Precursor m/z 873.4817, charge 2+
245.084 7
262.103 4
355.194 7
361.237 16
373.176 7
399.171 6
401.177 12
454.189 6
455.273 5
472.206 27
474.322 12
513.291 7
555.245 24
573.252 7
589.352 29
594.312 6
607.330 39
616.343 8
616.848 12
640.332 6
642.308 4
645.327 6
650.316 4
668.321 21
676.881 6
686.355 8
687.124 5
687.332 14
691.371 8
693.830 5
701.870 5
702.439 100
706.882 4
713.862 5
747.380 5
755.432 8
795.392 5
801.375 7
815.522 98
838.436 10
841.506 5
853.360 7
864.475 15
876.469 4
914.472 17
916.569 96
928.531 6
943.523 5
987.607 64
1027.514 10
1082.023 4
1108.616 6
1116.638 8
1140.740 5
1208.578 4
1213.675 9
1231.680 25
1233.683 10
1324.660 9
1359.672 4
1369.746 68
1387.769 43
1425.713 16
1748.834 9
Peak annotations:
m/z 474.322: y4+
m/z 589.352: y5+ +D
m/z 702.439: y6+ +I
m/z 815.522: y7+ +I
m/z 916.569: y8+ +T
m/z 987.607: y9+ +A
m/z 1116.638: y10+ +E
m/z 1231.680: y11+ +D
m/z 616.343: y11++
m/z 1387.769: y13+ +GV
m/z 1213.675: y11-H2O+
m/z 607.330: y11-H2O++
m/z 1369.746: y13-H2O+
m/z 1027.514: b10-NH3+
m/z 864.475: precursor-H2O++
Rank 1: MVKGVDEATIIDILTK [confident]
Elemental formula: C77H136N18O25S | Monoisotopic mass: 1744.9645 Da | Intensity explained: 61% | Backbone bonds with an ion: 9 of 15 | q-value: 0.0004 | Organism: Homo sapiens | Stretches of unproven order: M1-K3, G4-V5, I13-K16

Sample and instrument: The biological material was derived from Homo sapiens. The sample: material: esophageal biopsy. Protease for the digest: trypsin. The mass spectrometer used for acquisition was timsTOF Pro 2.